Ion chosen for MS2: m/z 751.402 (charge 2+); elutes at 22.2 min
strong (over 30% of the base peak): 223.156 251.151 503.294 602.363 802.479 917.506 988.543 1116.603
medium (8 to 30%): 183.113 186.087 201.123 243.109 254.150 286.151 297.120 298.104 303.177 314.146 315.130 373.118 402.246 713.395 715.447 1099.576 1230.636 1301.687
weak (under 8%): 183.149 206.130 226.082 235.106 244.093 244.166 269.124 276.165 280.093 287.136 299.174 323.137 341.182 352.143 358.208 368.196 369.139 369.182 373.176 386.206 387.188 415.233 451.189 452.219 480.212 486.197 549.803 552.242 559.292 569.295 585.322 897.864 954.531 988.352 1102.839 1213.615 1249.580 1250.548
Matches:
1. VTANQADSLVTVQR	0.99
Mods: none
Intensity explained: 70%
Bonds covered: 11 of 13
Fragment annotation:
ion	m/z
b(2)-H2O	183.113
int AN	186.087
b(2)	201.123
int NQ	243.109
a(3)	244.166
b(3)-H2O	254.150
int TAN-H2O	269.124
y(2)-NH3	286.151
int TAN	287.136
y(2)	303.177
int ANQ	314.146
int QAD	315.130
a(4)	358.208
b(4)-H2O	368.196
b(4)	386.206
int ADSL	387.188
y(3)	402.246
y(4)	503.294
y(10)-H2O++	549.803
y(5)	602.363
y(6)	715.447
y(7)	802.479
y(8)	917.506
y(9)	988.543
y(10)-NH3	1099.576
y(10)	1116.603
y(11)-NH3	1213.615
y(11)	1230.636
y(12)	1301.687

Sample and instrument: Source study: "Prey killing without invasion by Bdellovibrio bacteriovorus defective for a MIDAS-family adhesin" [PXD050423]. Proteolysis was carried out with trypsin. Acquisition details: instrument Q Exactive, fragmentation HCD.